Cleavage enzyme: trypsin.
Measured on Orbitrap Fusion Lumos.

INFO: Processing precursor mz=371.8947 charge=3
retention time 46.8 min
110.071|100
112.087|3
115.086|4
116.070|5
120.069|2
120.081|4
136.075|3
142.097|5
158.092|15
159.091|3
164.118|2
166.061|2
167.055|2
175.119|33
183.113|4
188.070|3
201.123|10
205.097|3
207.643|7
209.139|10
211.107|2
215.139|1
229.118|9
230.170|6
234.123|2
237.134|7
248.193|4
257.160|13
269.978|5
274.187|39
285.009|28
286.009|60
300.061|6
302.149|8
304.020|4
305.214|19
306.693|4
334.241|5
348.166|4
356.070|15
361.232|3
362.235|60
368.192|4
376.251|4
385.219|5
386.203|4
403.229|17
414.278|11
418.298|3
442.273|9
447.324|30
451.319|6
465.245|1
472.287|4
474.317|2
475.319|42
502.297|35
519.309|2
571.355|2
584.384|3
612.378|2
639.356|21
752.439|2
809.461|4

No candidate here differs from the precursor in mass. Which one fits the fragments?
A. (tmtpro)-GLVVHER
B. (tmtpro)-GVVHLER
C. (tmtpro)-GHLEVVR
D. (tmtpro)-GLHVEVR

Option D: (tmtpro)-GLHVEVR.

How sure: 98%
Labelled peaks:
y1 +R: 175.119
y2 +V: 274.187
y3 +E: 403.229
y4 +V: 502.297
y5 +H: 639.356
y6 +L: 752.439
b1 +(tmtpro)-G: 362.235
b2 +L: 475.319
b3 +H: 612.378
b3++: 306.693
y1-NH3: 158.092
y2-NH3: 257.160
y3-H2O: 385.219
y3-NH3: 386.203
a1: 334.241
a2: 447.324
a3: 584.384
internal VE-CO: 201.123
internal HV-CO: 209.139
internal VE-H2O: 211.107
internal VE: 229.118
internal HV: 237.134
internal HVEV: 465.245
H immonium: 110.071
R-NH3 immonium: 112.087
tag ion: 305.214